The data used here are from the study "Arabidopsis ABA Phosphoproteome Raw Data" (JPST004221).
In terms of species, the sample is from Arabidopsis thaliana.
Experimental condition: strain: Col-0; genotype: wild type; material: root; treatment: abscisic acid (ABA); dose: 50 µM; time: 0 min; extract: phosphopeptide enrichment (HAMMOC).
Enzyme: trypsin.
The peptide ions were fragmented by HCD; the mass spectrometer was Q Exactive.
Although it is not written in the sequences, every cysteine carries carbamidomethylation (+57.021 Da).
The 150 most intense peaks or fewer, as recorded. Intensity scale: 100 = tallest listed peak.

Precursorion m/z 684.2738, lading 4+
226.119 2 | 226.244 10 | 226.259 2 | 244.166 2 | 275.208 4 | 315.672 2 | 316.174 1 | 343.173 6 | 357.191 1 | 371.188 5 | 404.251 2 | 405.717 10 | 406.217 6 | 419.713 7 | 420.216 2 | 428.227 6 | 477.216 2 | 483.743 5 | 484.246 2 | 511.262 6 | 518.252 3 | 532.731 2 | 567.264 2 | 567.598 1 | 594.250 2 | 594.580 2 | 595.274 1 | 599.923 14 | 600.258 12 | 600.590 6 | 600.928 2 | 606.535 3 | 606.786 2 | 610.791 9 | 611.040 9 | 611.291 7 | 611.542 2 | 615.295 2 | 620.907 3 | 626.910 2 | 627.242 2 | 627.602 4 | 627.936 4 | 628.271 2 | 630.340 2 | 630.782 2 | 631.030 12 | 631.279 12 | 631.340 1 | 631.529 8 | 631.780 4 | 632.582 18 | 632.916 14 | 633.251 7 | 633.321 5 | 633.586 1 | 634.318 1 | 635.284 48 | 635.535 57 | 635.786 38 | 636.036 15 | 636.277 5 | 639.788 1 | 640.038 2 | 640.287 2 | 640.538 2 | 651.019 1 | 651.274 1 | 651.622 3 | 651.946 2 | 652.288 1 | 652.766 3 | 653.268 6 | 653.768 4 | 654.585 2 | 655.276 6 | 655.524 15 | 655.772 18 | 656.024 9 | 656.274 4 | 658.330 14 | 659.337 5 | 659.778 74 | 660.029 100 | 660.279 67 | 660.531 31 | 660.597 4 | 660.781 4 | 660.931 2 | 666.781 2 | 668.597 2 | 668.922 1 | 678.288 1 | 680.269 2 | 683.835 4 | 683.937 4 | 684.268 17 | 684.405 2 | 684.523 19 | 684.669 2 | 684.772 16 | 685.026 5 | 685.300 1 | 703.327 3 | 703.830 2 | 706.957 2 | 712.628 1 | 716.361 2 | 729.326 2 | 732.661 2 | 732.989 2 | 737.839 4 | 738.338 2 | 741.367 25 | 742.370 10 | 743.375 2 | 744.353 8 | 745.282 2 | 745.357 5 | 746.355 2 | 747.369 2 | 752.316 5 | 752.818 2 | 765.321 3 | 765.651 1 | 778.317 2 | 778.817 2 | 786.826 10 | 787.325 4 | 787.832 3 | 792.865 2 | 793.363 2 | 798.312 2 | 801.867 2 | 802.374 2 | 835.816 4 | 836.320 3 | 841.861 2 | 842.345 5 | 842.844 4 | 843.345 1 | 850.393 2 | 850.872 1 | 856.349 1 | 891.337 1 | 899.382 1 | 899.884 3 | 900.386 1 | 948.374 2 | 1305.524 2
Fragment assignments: y2 275.208; b3 343.173; b7-H3PO4++ 371.188; y3 404.251; b8-H3PO4++ 419.713; b8-H3PO4++ 13C 420.216; b9-H3PO4++ 483.743; b9-H3PO4++ 13C 484.246; b5 511.262; b9++ 532.731; a6 630.340; y17+++ 632.582; y17+++ 13C 632.916; y17+++ 13C2 633.251; y6 633.321; y17+++ 13C3 633.586; y6 13C 634.318; b6 658.330; b6 13C 659.337; precursor-H3PO4++++ 659.778; precursor-H3PO4++++ 13C 660.029; precursor-H3PO4++++ 13C2 660.279; precursor-H3PO4++++ 13C3 660.531; y12++ 666.781; y14-H3PO4++ 703.327; y14-H3PO4++ 13C 703.830; b7-H3PO4 741.367; b7-H3PO4 13C 742.370; b7-H3PO4 13C2 743.375; y14++ 752.316; y14++ 13C 752.818; y15-H3PO4++ 786.826; y15-H3PO4++ 13C 787.325; y15-H3PO4++ 13C2 787.832; y15++ 835.816; y15++ 13C 836.320; y16-NH3++ 891.337; y17-H3PO4++ 899.382; y17-H3PO4++ 13C 899.884; y17-H3PO4++ 13C2 900.386; y17++ 948.374
Putative peptide: GERPAFT[Phospho]PQS[Phospho]GNFRS[Phospho]GGDGGDEKK (0.90)
Formula: C104H163N34O47P3
Error: +1.4 ppm
Explained intensity: 44%
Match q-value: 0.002
Order not shown by the fragments: G1-R3, P4-A5, P8-Q9, G11-N12, F13-D18, G19-D21